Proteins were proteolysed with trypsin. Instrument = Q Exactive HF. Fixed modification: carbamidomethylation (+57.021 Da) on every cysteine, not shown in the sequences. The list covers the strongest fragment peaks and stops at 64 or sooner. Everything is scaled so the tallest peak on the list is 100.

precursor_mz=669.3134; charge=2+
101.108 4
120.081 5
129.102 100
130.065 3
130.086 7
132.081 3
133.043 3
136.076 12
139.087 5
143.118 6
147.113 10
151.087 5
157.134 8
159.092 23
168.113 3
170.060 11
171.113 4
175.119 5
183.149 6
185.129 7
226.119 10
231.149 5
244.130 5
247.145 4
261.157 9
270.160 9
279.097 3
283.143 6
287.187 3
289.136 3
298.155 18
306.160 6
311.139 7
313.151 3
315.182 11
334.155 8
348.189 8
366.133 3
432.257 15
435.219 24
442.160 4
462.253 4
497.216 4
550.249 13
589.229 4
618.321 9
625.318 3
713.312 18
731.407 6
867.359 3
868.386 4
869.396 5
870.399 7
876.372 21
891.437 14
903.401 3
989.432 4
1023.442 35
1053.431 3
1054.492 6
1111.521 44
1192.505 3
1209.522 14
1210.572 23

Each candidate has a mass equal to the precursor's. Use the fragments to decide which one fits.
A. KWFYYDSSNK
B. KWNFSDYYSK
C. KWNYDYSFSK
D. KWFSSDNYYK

KWFYYDSSNK, labeled A.

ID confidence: high, 99%
Peaks accounted for: 147.113 y1 +K | 261.157 y2 +N | 348.189 y3 +S | 435.219 y4 +S | 550.249 y5 +D | 713.312 y6 +Y | 876.372 y7 +Y | 1023.442 y8 +F | 1209.522 y9 +W | 315.182 b2 +KW | 462.253 b3 +F | 625.318 b4 +Y | 903.401 b6 +YD | 129.102 y1-H2O | 130.086 y1-NH3 | 244.130 y2-NH3 | 1192.505 y9-NH3 | 298.155 b2-NH3 | 101.108 a1 | 287.187 a2 | 366.133 internal YDS | 442.160 internal YYD | 497.216 internal WFY | 589.229 internal FYYD | 120.081 F immonium | 136.076 Y immonium | 159.092 W immonium
Another precursor seems to contribute: KVGYCIADSLGR [z=2] - 175.119 y1 | 432.257 y4 | 618.321 y6 | 731.407 y7 | 891.437 y8 | 1111.521 y10